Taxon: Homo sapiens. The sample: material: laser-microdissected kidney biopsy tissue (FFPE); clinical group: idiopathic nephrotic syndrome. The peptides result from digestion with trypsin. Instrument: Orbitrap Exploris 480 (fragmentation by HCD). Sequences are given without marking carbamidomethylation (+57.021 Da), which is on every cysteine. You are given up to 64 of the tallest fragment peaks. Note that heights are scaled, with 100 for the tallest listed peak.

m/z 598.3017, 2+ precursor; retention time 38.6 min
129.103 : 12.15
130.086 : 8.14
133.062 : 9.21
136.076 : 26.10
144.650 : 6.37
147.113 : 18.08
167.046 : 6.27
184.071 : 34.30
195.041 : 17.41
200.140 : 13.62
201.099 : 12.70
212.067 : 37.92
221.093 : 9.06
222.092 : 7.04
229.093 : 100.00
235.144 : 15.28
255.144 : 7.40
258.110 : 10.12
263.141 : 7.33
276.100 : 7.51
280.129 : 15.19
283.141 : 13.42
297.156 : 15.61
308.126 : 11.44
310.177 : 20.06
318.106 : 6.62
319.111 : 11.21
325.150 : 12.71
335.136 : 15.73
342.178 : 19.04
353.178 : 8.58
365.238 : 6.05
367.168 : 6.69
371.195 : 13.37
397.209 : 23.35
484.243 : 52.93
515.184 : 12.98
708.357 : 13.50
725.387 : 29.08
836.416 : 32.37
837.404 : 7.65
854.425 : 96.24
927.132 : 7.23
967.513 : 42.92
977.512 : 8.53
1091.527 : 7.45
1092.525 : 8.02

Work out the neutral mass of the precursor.
Using (m/z − 1.00728) × 2, the mass is 1194.589 Da.

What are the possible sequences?
1. NNIEQISSYK: high

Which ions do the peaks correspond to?
mz,ion
129.103,y1-H2O
130.086,y1-NH3
136.076,Y immonium
147.113,y1
201.099,a2
212.067,b2-NH3
229.093,b2
258.110,internal EQ
310.177,y2
325.150,b3-NH3
342.178,b3
371.195,internal IEQ
397.209,y3
484.243,y4
708.357,y6-NH3
725.387,y6
836.416,y7-H2O
837.404,y7-NH3
854.425,y7
967.513,y8